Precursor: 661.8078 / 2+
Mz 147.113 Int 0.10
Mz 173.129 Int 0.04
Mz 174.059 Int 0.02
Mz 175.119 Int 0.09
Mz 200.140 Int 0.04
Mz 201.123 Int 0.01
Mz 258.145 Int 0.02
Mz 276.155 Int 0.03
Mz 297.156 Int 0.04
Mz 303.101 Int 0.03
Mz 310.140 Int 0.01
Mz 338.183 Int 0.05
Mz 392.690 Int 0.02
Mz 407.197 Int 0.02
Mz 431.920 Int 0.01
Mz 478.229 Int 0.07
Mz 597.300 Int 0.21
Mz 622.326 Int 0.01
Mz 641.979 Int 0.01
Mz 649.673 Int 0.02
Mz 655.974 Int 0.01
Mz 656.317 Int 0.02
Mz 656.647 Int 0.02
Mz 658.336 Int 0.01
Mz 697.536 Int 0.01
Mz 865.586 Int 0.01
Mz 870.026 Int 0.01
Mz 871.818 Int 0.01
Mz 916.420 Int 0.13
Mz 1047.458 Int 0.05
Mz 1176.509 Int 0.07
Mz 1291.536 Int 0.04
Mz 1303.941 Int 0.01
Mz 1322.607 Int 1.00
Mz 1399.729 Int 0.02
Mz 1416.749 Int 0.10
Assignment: RMQEIEEMEK (fairly confident)
Modified residues: none; Molecular formula: C53H91N15O20S2; Taxon: Mus musculus; Precursor neutral mass: 1321.601 Da; Order not shown by the fragments: R1-I5
Interpreted peaks:
Mz 147.113 Int 0.10 y1
Mz 173.129 Int 0.04 unassigned
Mz 174.059 Int 0.02 unassigned
Mz 175.119 Int 0.09 unassigned
Mz 200.140 Int 0.04 unassigned
Mz 201.123 Int 0.01 unassigned
Mz 258.145 Int 0.02 y2-H2O
Mz 276.155 Int 0.03 y2
Mz 297.156 Int 0.04 unassigned
Mz 303.101 Int 0.03 unassigned
Mz 310.140 Int 0.01 unassigned
Mz 338.183 Int 0.05 unassigned
Mz 392.690 Int 0.02 unassigned
Mz 407.197 Int 0.02 y3
Mz 431.920 Int 0.01 unassigned
Mz 478.229 Int 0.07 unassigned
Mz 597.300 Int 0.21 unassigned
Mz 622.326 Int 0.01 unassigned
Mz 641.979 Int 0.01 unassigned
Mz 649.673 Int 0.02 unassigned
Mz 655.974 Int 0.01 unassigned
Mz 656.317 Int 0.02 unassigned
Mz 656.647 Int 0.02 unassigned
Mz 658.336 Int 0.01 b5
Mz 697.536 Int 0.01 unassigned
Mz 865.586 Int 0.01 unassigned
Mz 870.026 Int 0.01 unassigned
Mz 871.818 Int 0.01 unassigned
Mz 916.420 Int 0.13 b7
Mz 1047.458 Int 0.05 b8
Mz 1176.509 Int 0.07 b9
Mz 1291.536 Int 0.04 unassigned
Mz 1303.941 Int 0.01 unassigned
Mz 1322.607 Int 1.00 precursor
Mz 1399.729 Int 0.02 unassigned
Mz 1416.749 Int 0.10 unassigned

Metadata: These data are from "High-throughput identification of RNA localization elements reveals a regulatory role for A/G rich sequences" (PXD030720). Sample origin: Mus musculus. Experimental condition: material: RNA pull-down eluate from differentiated neuronal cell lysate; extract: desthiobiotinylated RNA affinity purification. Digested with trypsin. Instrument of acquisition: Q Exactive HF. The software merged each recognised isotope cluster into one peak at charge 1.